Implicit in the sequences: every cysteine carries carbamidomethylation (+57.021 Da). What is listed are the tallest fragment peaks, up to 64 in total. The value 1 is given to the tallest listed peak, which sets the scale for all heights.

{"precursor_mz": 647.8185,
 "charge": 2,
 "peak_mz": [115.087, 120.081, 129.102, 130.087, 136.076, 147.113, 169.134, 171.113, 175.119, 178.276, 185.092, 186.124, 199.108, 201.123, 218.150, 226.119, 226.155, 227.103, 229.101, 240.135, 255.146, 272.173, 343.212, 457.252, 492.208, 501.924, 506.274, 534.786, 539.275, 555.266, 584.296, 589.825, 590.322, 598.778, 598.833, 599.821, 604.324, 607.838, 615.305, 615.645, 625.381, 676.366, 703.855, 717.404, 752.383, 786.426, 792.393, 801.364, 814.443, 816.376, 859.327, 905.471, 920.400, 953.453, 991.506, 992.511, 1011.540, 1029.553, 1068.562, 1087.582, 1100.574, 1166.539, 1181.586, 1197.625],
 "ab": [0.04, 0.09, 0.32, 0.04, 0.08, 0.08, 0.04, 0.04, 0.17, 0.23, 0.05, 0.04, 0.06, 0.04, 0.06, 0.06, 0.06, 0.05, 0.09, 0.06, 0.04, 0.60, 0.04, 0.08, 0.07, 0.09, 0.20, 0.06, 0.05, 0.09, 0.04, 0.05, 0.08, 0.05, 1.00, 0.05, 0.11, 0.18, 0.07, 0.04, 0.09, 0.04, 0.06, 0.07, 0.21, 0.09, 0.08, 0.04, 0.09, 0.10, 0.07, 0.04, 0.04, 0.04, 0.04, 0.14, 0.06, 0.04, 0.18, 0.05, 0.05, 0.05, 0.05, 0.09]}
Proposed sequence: KGPQS[Phospho]LFNAPR (0.99)
Molecular formula: C54H88N17O18P | Monoisotopic mass: 1293.6231 Da | Mass error: -0.5 ppm | Explained intensity: 47% | Bond coverage: 8 of 10 | Order taken from the database: P3-S5
Fragment ions:
mz,ion
598.833,precursor-H3PO4++
272.173,y2
506.274,y9-H3PO4++
1068.562,y10-H3PO4
175.119,y1
604.324,y5
786.426,y7-H3PO4
120.081,immonium F
555.266,y9++
457.252,y4
717.404,y6
534.786,y10-H3PO4++
1011.540,y9-H3PO4
226.119,int. PQ
1166.539,y10
255.146,y2-NH3
343.212,y3
186.124,b2

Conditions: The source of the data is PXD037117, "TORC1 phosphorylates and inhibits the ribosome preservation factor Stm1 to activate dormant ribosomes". Species in the dataset: Saccharomyces cerevisiae and Homo sapiens. Sample conditions: extract: phosphopeptides (Fe(III)-IMAC enrichment). The instrument was Orbitrap Fusion Lumos.